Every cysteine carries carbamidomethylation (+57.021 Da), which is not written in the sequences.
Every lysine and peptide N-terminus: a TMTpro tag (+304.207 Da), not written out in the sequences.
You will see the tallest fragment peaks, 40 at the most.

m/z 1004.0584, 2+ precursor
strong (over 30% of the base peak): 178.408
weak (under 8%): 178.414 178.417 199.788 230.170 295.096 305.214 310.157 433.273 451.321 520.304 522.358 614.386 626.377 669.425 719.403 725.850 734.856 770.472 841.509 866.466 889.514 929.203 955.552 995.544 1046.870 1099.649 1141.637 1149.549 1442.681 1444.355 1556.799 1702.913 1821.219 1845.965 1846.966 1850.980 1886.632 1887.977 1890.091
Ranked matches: {"QSAQFWNATFAK": "90%"}
Modified residues: only the fixed ones | Chemical formula: C81[13C]14H141N19[15N]4O24 | Monoisotopic mass: 2006.0871 Da | Share of listed intensity explained: 15% | Bonds covered: 10 of 11 | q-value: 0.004 | From protein: Telomere-associated protein RIF1 (RIF1, Q5UIP0) | Organism: Homo sapiens
Explained peaks: y1 451.321, y2 522.358, y3 669.425, y4 770.472, y5 841.509, y6 955.552, y7 1141.637, b1 433.273, b2 520.304, b4 719.403, b5 866.466, b11 1556.799, b7-NH3 1149.549, p-NH3^2 995.544, intact tag 305.214

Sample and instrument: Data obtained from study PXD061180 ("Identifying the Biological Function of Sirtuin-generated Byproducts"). Sample origin: Homo sapiens. Experimental condition: strain: HCT116; material: cell lysate; extract: soluble fraction after 48-58 °C heat gradient; multiplexed treatments: water control, O-acetyl-ADP-ribose, ADP-ribose, nicotinamide, NAD, AMP (1 mM each). Enzyme used for proteolysis: trypsin. Spectra were acquired by HCD fragmentation; the instrument was Orbitrap Fusion Lumos.